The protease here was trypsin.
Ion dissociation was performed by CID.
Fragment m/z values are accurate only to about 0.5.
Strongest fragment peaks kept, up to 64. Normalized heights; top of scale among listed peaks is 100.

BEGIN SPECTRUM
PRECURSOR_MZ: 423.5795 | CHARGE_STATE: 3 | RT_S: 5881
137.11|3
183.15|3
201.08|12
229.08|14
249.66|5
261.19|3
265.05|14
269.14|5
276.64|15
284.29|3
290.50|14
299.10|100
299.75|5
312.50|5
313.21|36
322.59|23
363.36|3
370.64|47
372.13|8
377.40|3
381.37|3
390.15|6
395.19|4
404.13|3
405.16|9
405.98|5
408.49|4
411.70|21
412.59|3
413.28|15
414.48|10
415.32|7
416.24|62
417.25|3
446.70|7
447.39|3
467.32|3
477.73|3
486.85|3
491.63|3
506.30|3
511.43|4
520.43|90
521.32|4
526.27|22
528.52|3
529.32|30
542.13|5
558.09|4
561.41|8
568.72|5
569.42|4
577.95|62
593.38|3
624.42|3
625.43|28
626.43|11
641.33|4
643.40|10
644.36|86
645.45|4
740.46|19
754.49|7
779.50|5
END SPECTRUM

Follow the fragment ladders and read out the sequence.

Neutral precursor mass: 1267.717 Da, from m/z 423.5795 at charge 3+.

y series (read from the C-terminus; start 19.018, water plus a proton):
y2 269.14: +250.12 = maybe H + L/I, or S + Y; order not shown
y3 416.24: +147.10 = F
y4 529.32: +113.08 = L/I
y5 644.36: +115.04 = D
How far from the last y ion to MH+? 624.36 = a gap, not read here

Series: b; read from: N-terminus; start: a proton (1.007):
b2 284.29: +283.28 = maybe P + W; order not shown
b3 413.28: +128.99 = E
b4 526.27: +112.99 = L/I
b5 625.43: +99.16 = V
b6 740.46: +115.03 = D

These singly charged ions give only part of the sequence: <283.28>ELVDLF<250.12>. I and L are not distinguished.

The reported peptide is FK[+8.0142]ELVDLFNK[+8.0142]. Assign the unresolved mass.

FK[+8.0142] weighs 283.178, for the gap of 283.28.
NK[+8.0142] weighs 250.152, for the gap of 250.12.
The whole peptide comes to 1267.715 Da, against 1267.717 measured.

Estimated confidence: confident
Matched peaks:
  644.36 y5+
  416.24 y3+
  370.64 b6++
  313.21 b5++
  529.32 y4+
  625.43 b5+
  322.59 y5++
  526.27 b4+
  740.46 b6+
  413.28 b3+
  626.43 b5+ iso1
  372.13 y6++
  561.41 y9++
  269.14 y2+
  395.19 b3-H2O+
  645.45 y5+ iso1
  137.11 y1-H2O+
  417.25 y3+ iso1
  284.29 b2+